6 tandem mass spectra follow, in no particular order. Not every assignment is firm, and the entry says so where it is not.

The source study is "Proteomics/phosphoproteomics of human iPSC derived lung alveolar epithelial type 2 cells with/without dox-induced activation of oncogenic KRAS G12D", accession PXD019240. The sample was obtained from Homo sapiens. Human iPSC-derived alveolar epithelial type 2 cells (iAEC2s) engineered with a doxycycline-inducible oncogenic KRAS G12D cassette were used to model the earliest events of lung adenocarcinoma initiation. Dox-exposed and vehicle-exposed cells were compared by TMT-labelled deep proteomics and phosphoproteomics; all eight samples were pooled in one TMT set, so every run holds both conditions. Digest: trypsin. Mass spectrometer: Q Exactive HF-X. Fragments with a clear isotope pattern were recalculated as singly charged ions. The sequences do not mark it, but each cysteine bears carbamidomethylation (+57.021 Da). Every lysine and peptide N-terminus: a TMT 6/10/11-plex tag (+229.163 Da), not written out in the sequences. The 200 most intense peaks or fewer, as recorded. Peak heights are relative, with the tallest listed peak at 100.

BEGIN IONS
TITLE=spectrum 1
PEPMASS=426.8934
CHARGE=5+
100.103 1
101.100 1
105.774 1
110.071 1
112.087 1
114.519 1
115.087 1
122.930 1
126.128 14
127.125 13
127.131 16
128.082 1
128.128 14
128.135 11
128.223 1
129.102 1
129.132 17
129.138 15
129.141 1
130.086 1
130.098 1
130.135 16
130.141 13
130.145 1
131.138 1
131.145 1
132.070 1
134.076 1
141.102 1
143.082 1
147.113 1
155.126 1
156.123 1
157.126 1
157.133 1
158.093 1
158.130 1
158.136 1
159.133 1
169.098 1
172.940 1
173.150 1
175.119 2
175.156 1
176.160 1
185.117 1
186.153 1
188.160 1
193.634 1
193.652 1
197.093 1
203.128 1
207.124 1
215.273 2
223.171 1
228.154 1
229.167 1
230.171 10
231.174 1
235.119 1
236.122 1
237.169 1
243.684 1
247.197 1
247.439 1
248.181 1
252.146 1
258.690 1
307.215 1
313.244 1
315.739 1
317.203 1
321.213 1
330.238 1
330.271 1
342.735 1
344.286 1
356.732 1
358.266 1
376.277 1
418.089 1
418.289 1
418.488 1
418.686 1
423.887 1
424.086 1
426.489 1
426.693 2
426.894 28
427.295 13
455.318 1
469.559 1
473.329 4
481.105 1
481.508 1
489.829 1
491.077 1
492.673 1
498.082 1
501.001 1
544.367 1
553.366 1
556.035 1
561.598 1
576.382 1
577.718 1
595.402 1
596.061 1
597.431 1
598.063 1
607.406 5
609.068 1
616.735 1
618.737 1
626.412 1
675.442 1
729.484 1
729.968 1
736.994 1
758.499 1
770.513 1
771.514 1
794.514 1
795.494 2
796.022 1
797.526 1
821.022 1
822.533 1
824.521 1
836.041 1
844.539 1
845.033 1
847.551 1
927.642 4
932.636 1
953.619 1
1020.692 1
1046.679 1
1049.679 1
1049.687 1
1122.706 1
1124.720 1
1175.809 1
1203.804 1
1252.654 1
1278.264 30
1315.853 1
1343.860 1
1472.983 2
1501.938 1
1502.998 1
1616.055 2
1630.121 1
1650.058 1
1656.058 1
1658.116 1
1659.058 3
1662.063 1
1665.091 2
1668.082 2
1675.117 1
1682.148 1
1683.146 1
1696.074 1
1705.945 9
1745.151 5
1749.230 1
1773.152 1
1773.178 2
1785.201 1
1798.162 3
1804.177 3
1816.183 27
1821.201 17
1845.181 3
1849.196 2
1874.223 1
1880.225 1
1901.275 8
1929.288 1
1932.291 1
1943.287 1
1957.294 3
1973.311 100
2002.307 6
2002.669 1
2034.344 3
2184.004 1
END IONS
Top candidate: AKSTKPKPK
Match confidence: 90%
Explained intensity: 37% | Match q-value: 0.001 | Source protein: Something about silencing protein 10 (UTP3, Q9NQZ2)
Annotated peaks:
- 376.277: y1+
- 473.329: y2+
- 237.169: y2++
- 927.642: y4+
- 1472.983: y7+
- 736.994: y7++
- 1203.804: b5+
- 1658.116: b7+
- 553.366: b7+++
- 358.266: y1-H2O+
- 455.318: y2-H2O+
- 1175.809: a5+
- 1630.121: a7+
- 426.894: prec^5
- 230.171: intact tag
- 126.128: tag reporter
- 127.125: tag reporter
- 127.131: tag reporter
- 128.128: tag reporter
- 128.135: tag reporter
- 129.132: tag reporter
- 129.138: tag reporter
- 129.141: tag reporter
- 130.135: tag reporter
- 130.141: tag reporter
- 130.145: tag reporter
- 131.138: tag reporter
- 131.145: tag reporter
- 231.174: intact tag isotope

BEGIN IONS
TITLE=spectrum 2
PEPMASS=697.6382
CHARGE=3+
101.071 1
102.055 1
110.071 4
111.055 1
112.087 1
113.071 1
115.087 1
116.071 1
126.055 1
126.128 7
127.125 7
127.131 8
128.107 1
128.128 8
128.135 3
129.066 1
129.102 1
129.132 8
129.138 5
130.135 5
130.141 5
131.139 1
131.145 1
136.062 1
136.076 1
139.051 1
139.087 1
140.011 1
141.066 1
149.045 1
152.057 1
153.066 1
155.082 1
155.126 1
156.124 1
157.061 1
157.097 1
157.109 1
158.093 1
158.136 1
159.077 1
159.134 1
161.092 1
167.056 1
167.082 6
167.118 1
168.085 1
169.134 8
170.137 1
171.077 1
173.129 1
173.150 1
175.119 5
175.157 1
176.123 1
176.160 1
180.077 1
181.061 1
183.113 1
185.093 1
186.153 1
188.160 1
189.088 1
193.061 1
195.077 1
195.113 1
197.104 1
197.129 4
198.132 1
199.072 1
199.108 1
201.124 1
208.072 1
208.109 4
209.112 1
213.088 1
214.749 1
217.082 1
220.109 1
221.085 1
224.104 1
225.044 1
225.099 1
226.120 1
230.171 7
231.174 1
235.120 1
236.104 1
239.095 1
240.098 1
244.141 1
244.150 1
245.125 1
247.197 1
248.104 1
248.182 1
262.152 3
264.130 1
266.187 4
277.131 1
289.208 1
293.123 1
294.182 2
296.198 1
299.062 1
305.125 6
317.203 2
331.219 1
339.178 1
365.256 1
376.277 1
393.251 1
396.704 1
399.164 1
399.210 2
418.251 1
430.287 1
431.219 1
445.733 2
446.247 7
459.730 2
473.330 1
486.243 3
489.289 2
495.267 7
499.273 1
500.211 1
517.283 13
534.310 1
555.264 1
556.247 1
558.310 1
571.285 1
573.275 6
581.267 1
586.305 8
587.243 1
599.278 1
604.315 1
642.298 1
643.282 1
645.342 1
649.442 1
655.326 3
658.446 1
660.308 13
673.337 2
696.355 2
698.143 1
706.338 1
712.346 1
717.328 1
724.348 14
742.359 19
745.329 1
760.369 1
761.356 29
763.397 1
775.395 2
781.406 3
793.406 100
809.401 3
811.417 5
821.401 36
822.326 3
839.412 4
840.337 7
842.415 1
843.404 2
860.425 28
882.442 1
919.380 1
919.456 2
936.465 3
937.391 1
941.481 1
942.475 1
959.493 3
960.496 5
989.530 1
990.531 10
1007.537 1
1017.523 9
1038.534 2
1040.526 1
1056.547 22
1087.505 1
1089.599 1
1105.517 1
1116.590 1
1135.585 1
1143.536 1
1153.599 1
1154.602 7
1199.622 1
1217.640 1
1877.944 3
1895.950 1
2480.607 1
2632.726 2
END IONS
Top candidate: SEAS(ph)SS(ph)PPVVTSSSHSR
Match confidence: 90%
Lower-ranked matches: SEASS(ph)S(ph)PPVVTSSSHSR (10%)
The fragments leave the site open.
Explained intensity: 42% | Source protein: Transcription factor SOX-2 (SOX2, P48431)
Annotated peaks, assuming the first:
- 175.119: y1+
- 262.152: y2+
- 399.210: y3+
- 486.243: y4+
- 573.275: y5+
- 660.308: y6+
- 761.356: y7+
- 860.425: y8+
- 959.493: y9+
- 1056.547: y10+
- 1153.599: y11+
- 317.203: b1+
- 446.247: b2+
- 517.283: b3+
- 157.109: y1-H2O+
- 158.093: y1-NH3+
- 244.141: y2-H2O+
- 245.125: y2-NH3+
- 555.264: y5-H2O+
- 556.247: y5-NH3+
- 642.298: y6-H2O+
- 643.282: y6-NH3+
- 842.415: y8-H2O+
- 843.404: y8-NH3+
- 941.481: y9-H2O+
- 942.475: y9-NH3+
- 1038.534: y10-H2O+
- 1135.585: y11-H2O+
- 655.326: y13-H3PO4++
- 499.273: b3-H2O+
- 586.305: b4-H3PO4+
- 673.337: b5-H3PO4+
- 840.337: b6-H3PO4+
- 937.391: b7-H3PO4+
- 289.208: a1+
- 418.251: a2+
- 489.289: a3+
- 294.182: int. PPV
- 296.198: int. PVV
- 393.251: int. PPVV
- 399.164: int. SSSH
- 102.055: immonium E
- 110.071: immonium H
- 112.087: immonium R-NH3
- 230.171: intact tag
- 126.128: tag reporter
- 127.125: tag reporter
- 127.131: tag reporter
- 128.128: tag reporter
- 128.135: tag reporter
- 129.132: tag reporter
- 129.138: tag reporter
- 130.135: tag reporter
- 130.141: tag reporter
- 131.139: tag reporter
- 131.145: tag reporter
- 176.123: y1+ isotope
- 231.174: intact tag isotope

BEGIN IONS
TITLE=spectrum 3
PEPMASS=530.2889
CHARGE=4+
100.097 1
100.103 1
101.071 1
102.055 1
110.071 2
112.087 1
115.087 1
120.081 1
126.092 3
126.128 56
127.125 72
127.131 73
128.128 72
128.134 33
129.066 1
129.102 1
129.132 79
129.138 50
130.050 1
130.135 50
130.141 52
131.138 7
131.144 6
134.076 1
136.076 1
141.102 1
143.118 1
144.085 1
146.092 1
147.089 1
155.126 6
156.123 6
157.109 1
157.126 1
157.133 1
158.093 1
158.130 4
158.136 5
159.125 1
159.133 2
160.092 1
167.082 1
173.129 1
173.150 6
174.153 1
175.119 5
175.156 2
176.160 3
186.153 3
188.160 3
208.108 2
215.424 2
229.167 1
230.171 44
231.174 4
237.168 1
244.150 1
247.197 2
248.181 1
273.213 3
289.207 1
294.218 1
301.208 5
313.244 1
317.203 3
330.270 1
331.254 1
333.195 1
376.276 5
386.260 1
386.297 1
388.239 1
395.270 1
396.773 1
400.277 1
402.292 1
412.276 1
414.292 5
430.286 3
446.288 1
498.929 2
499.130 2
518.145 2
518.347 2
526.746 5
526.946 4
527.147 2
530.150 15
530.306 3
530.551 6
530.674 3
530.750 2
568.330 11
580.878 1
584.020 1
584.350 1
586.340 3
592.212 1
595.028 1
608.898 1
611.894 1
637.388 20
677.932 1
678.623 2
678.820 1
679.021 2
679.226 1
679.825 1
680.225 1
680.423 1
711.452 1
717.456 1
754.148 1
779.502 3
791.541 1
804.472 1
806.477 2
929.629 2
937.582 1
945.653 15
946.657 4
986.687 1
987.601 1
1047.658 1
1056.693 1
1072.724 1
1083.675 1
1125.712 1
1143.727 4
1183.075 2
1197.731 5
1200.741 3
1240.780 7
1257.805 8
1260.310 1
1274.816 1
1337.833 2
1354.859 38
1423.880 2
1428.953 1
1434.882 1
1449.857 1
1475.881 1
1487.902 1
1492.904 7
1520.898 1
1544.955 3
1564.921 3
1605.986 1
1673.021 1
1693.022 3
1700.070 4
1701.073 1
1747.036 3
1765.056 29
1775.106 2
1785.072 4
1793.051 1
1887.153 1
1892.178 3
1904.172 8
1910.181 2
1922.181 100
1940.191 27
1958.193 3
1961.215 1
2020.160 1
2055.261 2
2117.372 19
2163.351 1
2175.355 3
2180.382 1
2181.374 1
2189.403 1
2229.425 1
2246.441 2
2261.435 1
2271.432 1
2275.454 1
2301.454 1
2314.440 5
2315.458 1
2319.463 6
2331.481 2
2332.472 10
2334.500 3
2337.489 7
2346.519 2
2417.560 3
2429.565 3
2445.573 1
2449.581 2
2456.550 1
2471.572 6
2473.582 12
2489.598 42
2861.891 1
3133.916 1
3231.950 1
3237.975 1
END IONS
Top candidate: SLS(ph)S(ph)PPSSKRPK
Match confidence: 85%
Explained intensity: 53% | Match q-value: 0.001 | Source protein: Nuclear factor 1 B-type (NFIB, O00712)
Annotated peaks:
- 376.276: y1+
- 237.168: y2++
- 986.687: y4+
- 580.878: y6++
- 1257.805: y7+
- 1354.859: y8+
- 677.932: y8++
- 317.203: b1+
- 430.286: b2+
- 1056.693: y5-NH3+
- 1143.727: y6-NH3+
- 1240.780: y7-NH3+
- 1337.833: y8-NH3+
- 1423.880: y9-H3PO4+
- 412.276: b2-H2O+
- 289.207: a1+
- 402.292: a2+
- 112.087: immonium R-NH3
- 230.171: intact tag
- 126.128: tag reporter
- 127.125: tag reporter
- 127.131: tag reporter
- 128.128: tag reporter
- 128.134: tag reporter
- 129.132: tag reporter
- 129.138: tag reporter
- 130.135: tag reporter
- 130.141: tag reporter
- 131.138: tag reporter
- 131.144: tag reporter
- 231.174: intact tag isotope

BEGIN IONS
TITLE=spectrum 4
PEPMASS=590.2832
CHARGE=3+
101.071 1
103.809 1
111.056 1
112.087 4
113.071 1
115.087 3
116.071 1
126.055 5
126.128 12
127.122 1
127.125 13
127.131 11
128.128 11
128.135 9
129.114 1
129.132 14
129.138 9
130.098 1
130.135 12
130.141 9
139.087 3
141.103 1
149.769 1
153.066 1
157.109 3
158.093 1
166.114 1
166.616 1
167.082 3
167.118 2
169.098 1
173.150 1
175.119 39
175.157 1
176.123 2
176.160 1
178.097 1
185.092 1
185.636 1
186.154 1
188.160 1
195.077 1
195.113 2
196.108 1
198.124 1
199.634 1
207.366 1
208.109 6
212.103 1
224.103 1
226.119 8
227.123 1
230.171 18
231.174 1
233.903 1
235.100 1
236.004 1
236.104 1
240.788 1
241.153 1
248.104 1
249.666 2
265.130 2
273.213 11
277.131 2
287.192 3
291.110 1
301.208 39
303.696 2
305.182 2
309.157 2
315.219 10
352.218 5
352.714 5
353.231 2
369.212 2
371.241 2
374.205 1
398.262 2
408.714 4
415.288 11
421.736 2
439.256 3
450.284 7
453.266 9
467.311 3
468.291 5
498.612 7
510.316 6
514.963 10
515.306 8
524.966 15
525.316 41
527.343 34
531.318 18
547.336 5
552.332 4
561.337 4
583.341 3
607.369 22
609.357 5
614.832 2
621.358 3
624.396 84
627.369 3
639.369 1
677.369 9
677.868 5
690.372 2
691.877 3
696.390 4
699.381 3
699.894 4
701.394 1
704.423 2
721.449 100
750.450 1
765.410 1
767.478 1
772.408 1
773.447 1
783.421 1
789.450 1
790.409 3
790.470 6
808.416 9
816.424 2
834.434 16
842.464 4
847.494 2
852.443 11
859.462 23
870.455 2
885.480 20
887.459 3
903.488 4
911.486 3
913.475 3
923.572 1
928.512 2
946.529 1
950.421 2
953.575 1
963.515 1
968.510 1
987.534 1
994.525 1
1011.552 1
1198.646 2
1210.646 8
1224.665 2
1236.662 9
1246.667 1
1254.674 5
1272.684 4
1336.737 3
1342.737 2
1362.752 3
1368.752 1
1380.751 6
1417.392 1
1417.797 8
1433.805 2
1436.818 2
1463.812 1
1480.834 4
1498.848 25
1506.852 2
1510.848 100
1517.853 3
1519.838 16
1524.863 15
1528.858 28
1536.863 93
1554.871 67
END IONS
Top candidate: APQTS(ph)SS(ph)PPPVRR
Match confidence: 70%
Lower-ranked matches: APQT(ph)SSS(ph)PPPVRR (20%); APQTSS(ph)S(ph)PPPVRR (5%)
The fragments leave the site open.
Source protein: Serine/arginine repetitive matrix protein 1 (SRRM1, Q8IYB3)
Annotated peaks, assuming the first:
- 175.119: y1+
- 166.114: y2++
- 527.343: y4+
- 624.396: y5+
- 721.449: y6+
- 301.208: b1+
- 398.262: b2+
- 627.369: b4+
- 157.109: y1-H2O+
- 158.093: y1-NH3+
- 510.316: y4-NH3+
- 607.369: y5-NH3+
- 704.423: y6-NH3+
- 352.714: y6-NH3++
- 790.470: y7-H3PO4+
- 439.256: y8-H3PO4++
- 609.357: b4-H2O+
- 696.390: b5-H3PO4+
- 783.421: b6-H3PO4+
- 950.421: b7-H3PO4+
- 273.213: a1+
- 353.231: int. PVR
- 450.284: int. PPVR
- 547.336: int. PPPVR
- 101.071: immonium Q
- 112.087: immonium R-NH3
- 129.114: immonium R
- 230.171: intact tag
- 126.128: tag reporter
- 127.122: tag reporter
- 127.125: tag reporter
- 127.131: tag reporter
- 128.128: tag reporter
- 128.135: tag reporter
- 129.132: tag reporter
- 129.138: tag reporter
- 130.135: tag reporter
- 130.141: tag reporter
- 166.616: y2++ isotope
- 176.123: y1+ isotope
- 231.174: intact tag isotope

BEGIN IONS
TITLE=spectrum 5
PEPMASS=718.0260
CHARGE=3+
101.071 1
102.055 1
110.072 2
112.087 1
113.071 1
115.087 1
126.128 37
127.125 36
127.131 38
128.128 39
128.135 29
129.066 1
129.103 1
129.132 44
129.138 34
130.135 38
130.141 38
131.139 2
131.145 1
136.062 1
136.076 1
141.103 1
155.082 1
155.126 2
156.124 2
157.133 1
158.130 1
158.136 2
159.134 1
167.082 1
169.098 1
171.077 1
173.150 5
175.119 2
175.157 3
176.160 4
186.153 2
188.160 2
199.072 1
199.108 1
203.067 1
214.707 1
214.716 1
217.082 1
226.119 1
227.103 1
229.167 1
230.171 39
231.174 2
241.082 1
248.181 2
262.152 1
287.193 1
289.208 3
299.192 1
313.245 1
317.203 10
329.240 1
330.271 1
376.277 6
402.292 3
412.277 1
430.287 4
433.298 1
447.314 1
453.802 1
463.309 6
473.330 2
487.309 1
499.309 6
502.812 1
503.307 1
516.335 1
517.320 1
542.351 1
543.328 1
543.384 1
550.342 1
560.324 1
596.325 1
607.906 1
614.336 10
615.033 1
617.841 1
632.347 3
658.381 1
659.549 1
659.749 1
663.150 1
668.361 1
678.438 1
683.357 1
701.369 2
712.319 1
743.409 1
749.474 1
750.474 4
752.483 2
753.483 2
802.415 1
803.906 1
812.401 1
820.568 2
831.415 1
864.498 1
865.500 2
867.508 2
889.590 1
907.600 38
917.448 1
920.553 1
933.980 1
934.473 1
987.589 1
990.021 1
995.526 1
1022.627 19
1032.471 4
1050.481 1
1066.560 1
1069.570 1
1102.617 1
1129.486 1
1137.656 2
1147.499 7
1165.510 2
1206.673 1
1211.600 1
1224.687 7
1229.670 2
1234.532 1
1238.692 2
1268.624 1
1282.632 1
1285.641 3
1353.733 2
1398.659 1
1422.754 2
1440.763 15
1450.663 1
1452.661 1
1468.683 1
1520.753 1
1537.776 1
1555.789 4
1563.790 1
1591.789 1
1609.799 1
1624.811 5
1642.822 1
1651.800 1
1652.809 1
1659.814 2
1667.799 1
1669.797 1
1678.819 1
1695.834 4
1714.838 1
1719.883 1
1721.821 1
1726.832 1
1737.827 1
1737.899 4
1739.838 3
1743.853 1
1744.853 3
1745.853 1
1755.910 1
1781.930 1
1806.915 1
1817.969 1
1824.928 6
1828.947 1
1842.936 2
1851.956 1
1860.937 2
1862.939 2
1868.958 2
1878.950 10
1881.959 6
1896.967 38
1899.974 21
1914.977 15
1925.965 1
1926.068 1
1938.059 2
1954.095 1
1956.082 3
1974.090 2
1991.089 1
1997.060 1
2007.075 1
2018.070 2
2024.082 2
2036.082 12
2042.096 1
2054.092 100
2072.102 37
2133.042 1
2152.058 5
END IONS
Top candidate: SLSDS(ph)ESDDSKSK
Match confidence: 95%
Explained intensity: 57% | Source protein: Chromobox protein homolog 3 (CBX3, Q13185)
Annotated peaks:
- 376.277: y1+
- 463.309: y2+
- 820.568: y3+
- 907.600: y4+
- 1022.627: y5+
- 1137.656: y6+
- 1224.687: y7+
- 1353.733: y8+
- 317.203: b1+
- 430.287: b2+
- 517.320: b3+
- 632.347: b4+
- 889.590: y4-H2O+
- 502.812: y5-H2O++
- 503.307: y5-NH3++
- 560.324: y6-H2O++
- 1206.673: y7-H2O+
- 668.361: y8-H2O++
- 1422.754: y9-H3PO4+
- 1537.776: y10-H3PO4+
- 1624.811: y11-H3PO4+
- 1737.899: y12-H3PO4+
- 412.277: b2-H2O+
- 499.309: b3-H2O+
- 614.336: b4-H2O+
- 701.369: b5-H3PO4+
- 917.448: b7-H3PO4+
- 1032.471: b8-H3PO4+
- 1147.499: b9-H3PO4+
- 1234.532: b10-H3PO4+
- 1591.789: b11-H3PO4+
- 1678.819: b12-H3PO4+
- 289.208: a1+
- 402.292: a2+
- 2152.058: prec+
- 102.055: immonium E
- 230.171: intact tag
- 126.128: tag reporter
- 127.125: tag reporter
- 127.131: tag reporter
- 128.128: tag reporter
- 128.135: tag reporter
- 129.132: tag reporter
- 129.138: tag reporter
- 130.135: tag reporter
- 130.141: tag reporter
- 131.139: tag reporter
- 131.145: tag reporter
- 231.174: intact tag isotope

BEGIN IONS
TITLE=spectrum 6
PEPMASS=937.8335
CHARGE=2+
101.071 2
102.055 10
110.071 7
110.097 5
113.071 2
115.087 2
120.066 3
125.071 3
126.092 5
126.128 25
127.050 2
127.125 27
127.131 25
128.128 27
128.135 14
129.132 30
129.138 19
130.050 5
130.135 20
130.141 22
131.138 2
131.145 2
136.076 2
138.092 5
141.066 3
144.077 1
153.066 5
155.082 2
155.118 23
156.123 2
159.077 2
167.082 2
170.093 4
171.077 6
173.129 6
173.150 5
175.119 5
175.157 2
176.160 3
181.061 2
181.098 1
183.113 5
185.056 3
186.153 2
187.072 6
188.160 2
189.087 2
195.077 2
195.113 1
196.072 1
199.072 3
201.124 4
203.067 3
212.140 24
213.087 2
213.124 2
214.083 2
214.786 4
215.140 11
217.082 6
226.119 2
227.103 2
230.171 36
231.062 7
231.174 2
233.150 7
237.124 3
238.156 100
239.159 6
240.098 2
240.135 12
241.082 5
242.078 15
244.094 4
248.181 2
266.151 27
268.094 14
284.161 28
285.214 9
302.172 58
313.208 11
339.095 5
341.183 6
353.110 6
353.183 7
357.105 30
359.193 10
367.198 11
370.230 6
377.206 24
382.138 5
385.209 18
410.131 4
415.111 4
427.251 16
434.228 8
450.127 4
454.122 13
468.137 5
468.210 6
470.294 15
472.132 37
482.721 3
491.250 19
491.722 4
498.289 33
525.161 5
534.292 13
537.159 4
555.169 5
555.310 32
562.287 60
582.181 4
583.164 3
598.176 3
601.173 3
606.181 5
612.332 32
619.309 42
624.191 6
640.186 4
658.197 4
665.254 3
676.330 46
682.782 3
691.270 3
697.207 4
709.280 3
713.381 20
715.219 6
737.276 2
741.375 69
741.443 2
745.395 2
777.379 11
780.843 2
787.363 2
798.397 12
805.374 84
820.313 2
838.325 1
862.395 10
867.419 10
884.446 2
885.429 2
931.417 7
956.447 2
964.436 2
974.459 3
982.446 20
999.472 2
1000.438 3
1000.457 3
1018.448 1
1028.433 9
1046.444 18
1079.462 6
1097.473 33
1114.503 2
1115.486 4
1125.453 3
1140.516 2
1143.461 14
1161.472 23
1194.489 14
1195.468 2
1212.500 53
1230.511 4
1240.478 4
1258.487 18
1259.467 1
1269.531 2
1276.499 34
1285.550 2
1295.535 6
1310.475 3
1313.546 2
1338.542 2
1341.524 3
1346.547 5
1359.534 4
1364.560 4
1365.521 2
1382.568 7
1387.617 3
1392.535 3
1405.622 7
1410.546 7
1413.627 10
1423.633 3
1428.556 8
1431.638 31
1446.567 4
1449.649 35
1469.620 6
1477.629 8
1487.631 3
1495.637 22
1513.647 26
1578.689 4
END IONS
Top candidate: M(ox)GGAGGEGS(ph)DDDTS(ph)LT
Match confidence: 90%
Lower-ranked matches: M(ox)GGAGGEGS(ph)DDDT(ph)SLT (5%)
The fragments leave the site open.
Explained intensity: 45% | Source protein: START domain-containing protein 10 (STARD10, Q9Y365)
Annotated peaks, assuming the first:
- 120.066: y1+
- 233.150: y2+
- 377.206: b1+
- 434.228: b2+
- 491.250: b3+
- 562.287: b4+
- 619.309: b5+
- 676.330: b6+
- 805.374: b7+
- 862.395: b8+
- 102.055: y1-H2O+
- 215.140: y2-H2O+
- 302.172: y3-H3PO4+
- 382.138: y3-H2O+
- 370.230: b2-CH4SO+
- 427.251: b3-CH4SO+
- 498.289: b4-CH4SO+
- 555.310: b5-CH4SO+
- 612.332: b6-CH4SO+
- 741.375: b7-CH4SO+
- 787.363: b7-H2O+
- 798.397: b8-CH4SO+
- 931.417: b9-H3PO4+
- 1046.444: b10-H3PO4+
- 1161.472: b11-H3PO4+
- 1276.499: b12-H3PO4+
- 1310.475: b12-CH4SO+
- 534.292: a4+
- 777.379: a7+
- 244.094: int. GGE
- 230.171: intact tag
- 126.128: tag reporter
- 127.125: tag reporter
- 127.131: tag reporter
- 128.128: tag reporter
- 128.135: tag reporter
- 129.132: tag reporter
- 129.138: tag reporter
- 130.135: tag reporter
- 130.141: tag reporter
- 131.138: tag reporter
- 131.145: tag reporter
- 231.174: intact tag isotope